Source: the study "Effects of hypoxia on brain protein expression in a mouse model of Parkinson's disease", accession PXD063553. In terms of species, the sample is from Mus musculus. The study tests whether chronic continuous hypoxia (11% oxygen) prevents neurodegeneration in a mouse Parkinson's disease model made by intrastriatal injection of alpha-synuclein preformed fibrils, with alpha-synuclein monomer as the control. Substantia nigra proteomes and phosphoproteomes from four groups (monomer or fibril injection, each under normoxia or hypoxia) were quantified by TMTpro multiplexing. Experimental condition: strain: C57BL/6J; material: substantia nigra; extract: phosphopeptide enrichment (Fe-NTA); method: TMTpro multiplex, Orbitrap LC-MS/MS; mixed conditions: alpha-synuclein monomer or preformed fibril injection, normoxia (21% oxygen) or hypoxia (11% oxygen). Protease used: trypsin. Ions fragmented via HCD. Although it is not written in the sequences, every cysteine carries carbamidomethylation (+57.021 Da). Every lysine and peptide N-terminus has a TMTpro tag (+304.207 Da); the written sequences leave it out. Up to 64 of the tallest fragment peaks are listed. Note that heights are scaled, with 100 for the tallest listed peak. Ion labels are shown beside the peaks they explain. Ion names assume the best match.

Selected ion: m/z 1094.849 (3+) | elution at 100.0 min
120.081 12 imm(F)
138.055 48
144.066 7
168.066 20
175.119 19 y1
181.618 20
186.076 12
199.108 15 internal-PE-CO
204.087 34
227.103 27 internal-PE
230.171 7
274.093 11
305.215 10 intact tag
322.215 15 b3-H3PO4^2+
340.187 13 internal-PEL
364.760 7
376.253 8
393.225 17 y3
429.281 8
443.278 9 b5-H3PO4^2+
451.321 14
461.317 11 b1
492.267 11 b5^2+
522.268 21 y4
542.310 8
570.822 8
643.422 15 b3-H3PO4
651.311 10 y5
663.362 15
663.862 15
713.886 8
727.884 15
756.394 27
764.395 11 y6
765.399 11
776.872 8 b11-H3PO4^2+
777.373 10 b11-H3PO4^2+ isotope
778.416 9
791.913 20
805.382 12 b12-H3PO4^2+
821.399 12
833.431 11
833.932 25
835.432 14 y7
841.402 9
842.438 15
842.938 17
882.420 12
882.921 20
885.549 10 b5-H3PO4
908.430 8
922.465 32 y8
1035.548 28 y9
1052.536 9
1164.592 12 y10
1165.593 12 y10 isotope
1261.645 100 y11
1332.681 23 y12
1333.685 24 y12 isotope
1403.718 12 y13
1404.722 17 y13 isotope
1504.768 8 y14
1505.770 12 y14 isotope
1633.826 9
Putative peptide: RLS(+79.97)LES(+79.97)EGANEGATAAPELSALEEAFR, 99%
Modifications: phosphorylation on S3 and phosphorylation on S6 | Formula: C127[13C]7H219N35[15N]2O54P2 | Cleavages seen: 15 of 26 | From protein: Tubulin polymerization-promoting protein (Tppp, Q7TQD2) | Taxon: Mus musculus | Precursor neutral mass: 3281.525 Da